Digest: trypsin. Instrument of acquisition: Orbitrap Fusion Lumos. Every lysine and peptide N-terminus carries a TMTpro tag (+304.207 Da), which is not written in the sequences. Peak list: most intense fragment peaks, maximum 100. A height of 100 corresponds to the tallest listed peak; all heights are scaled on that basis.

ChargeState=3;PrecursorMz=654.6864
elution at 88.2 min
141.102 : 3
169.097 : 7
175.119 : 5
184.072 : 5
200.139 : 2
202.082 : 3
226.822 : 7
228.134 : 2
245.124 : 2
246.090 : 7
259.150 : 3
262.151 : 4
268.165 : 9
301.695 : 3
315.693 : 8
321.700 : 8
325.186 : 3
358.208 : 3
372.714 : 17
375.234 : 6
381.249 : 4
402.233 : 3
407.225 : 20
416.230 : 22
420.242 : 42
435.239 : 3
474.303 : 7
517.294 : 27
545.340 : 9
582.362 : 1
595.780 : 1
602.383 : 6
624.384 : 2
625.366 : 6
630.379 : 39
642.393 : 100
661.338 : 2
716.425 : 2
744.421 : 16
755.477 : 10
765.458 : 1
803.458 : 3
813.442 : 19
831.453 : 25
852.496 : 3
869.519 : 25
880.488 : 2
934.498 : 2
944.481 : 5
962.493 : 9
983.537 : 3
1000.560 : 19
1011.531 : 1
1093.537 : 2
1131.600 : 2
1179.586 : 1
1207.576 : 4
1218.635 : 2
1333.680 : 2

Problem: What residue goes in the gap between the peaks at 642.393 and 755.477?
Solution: The separation is 113.084, consistent with leucine or isoleucine (L/I) at residue mass 113.084.

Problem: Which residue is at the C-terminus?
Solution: Arginine, R.

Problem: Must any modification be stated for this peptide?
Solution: No, none.

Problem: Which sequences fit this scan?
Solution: DPLNSMMNIPAVLSR, 0.99

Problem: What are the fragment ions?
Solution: 141.102 [int(PA-CO)] | 169.097 [int(PA)] | 175.119 [y1] | 184.072 [int(NS-H2O)] | 200.139 [int(LN-CO)] | 202.082 [int(NS)] | 228.134 [int(LN)] | 245.124 [y2-NH3] | 246.090 [int(MN)] | 262.151 [y2] | 268.165 [int(PAV)] | 321.700 [y6^2] | 325.186 [int(PLN)] | 358.208 [y3-NH3] | 375.234 [y3] | 381.249 [int(IPAV)] | 420.242 [b1] | 474.303 [y4] | 517.294 [b2] | 545.340 [y5] | 602.383 [a3] | 624.384 [y6-H2O] | 625.366 [y6-NH3] | 630.379 [b3] | 642.393 [y6] | 716.425 [a4] | 744.421 [b4] | 755.477 [y7] | 803.458 [a5] | 813.442 [b5-H2O] | 831.453 [b5] | 852.496 [y8-NH3] | 869.519 [y8] | 934.498 [a6] | 944.481 [b6-H2O] | 962.493 [b6] | 983.537 [y9-NH3] | 1000.560 [y9] | 1093.537 [b7] | 1131.600 [y10] | 1179.586 [a8] | 1207.576 [b8] | 1218.635 [y11]

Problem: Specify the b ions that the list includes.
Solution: b1, b2, b3, b4, b5, b6, b7 and b8.

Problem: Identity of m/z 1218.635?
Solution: The annotation at m/z 1218.635 is y11, which stands for the last 11 residues (SMMNIPAVLSR), charge 1+.

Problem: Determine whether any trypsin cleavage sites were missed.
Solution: It has none.